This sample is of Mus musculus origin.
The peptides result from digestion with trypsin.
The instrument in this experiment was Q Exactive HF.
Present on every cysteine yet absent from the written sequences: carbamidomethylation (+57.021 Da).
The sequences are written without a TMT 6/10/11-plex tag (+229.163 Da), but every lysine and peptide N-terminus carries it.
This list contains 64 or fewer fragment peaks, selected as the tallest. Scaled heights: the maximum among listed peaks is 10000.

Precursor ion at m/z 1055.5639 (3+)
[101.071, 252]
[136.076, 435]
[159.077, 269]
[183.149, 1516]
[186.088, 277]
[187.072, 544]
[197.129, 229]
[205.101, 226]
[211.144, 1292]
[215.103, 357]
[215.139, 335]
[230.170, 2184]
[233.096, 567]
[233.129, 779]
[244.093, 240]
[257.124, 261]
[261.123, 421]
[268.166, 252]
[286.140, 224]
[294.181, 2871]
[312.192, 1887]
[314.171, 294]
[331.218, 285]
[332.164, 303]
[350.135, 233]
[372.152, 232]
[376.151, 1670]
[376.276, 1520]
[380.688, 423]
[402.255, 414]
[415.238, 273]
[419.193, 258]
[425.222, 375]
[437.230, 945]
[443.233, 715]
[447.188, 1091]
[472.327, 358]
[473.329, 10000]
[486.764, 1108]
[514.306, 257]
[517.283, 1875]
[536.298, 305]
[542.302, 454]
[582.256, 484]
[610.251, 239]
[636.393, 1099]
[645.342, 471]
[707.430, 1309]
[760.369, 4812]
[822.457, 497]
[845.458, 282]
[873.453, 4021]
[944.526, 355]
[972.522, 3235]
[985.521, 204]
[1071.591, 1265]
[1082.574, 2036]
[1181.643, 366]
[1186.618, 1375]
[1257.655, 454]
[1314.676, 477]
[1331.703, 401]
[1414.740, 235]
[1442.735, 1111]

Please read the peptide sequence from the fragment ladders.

The 3+ precursor ion, m/z 1055.5639, has neutral mass 3163.670 Da.

In the y series, reading runs from the C-terminus and begins at water plus a proton (19.018):
y1 376.276: +357.258 = K(+229.16)
y2 473.329: +97.053 = P
y3 636.393: +163.064 = Y
y4 707.430: +71.037 = A
y5 822.457: +115.027 = D
y6 985.521: +163.064 = Y
y7 1082.574: +97.053 = P
y8 1181.643: +99.069 = V
Mass difference, last y ion to MH+: 1983.03 = a gap, left open

b series, read from the N-terminus, beginning at a proton (1.007):
b1 331.218: +330.211 = T with the terminal +229.16
b2 402.255: +71.037 = A
b3 517.283: +115.028 = D
b4 645.342: +128.059 = Q
b5 760.369: +115.027 = D
b6 873.453: +113.084 = L/I
b7 972.522: +99.069 = V
b8 1071.591: +99.069 = V
b9 1186.618: +115.027 = D
b10 1257.655: +71.037 = A
b11 1314.676: +57.021 = G
b12 1442.735: +128.059 = Q

Between the cleavages of b 1442.735 and y 1181.643, by the precursor mass: 541.31 = a gap, left open

Combined: TADQDLVVDAGQ<541.31>VPYDAYPK. These steps give only the mass of each gap. Mass does not tell L from I, so L stands for either.

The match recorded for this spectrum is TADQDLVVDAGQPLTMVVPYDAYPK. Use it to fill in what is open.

The gap of 541.31 is PLTMV, calculated 541.293.
Its calculated mass is 3163.652 Da, and the precursor gives 3163.670.

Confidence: 99%
Ions assigned: 101.071 [imm Q]; 136.076 [imm Y]; 159.077 [AD-CO internal]; 183.149 [PL-CO internal]; 186.088 [GQ internal]; 187.072 [AD internal]; 197.129 [VP internal]; 205.101 [TM-CO internal]; 211.144 [PL internal]; 215.103 [VD internal]; 215.139 [LT internal]; 230.170 [intact tag]; 233.096 [TM internal]; 233.129 [PY-CO internal]; 244.093 [DQ internal]; 257.124 [AGQ internal]; 261.123 [PY internal]; 286.140 [VDA internal]; 294.181 [PLT-H2O internal]; 312.192 [PLT internal]; 314.171 [VVD internal]; 331.218 [b1]; 332.164 [TMV internal]; 350.135 [YDA internal]; 372.152 [DAGQ internal]; 376.151 [PYD internal]; 376.276 [y1]; 402.255 [b2]; 443.233 [PLTM internal]; 447.188 [PYDA internal]; 473.329 [y2]; 517.283 [b3]; 542.302 [PLTMV internal]; 610.251 [PYDAY internal]; 636.393 [y3]; 645.342 [b4]; 707.430 [y4]; 760.369 [b5]; 822.457 [y5]; 845.458 [a6]; 873.453 [b6]; 944.526 [a7]; 972.522 [b7]; 985.521 [y6]; 1071.591 [b8]; 1082.574 [y7]; 1181.643 [y8]; 1186.618 [b9]; 1257.655 [b10]; 1314.676 [b11]; 1414.740 [a12]; 1442.735 [b12]